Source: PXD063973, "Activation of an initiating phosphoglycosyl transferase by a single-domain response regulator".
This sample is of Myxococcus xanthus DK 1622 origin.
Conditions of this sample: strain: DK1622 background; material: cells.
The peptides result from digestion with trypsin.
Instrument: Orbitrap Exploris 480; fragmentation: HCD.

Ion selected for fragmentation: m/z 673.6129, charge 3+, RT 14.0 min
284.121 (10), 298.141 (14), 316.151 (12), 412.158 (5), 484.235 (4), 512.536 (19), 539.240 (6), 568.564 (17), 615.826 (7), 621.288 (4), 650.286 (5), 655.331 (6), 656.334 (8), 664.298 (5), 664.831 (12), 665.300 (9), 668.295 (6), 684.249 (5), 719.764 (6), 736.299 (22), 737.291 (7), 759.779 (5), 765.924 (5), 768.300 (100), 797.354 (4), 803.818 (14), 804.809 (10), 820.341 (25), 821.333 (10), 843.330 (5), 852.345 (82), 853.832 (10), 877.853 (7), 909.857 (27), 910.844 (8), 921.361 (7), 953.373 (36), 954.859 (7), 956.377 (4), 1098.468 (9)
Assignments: -
Proposed sequence: no reliable match
Neutral mass: 2017.817 Da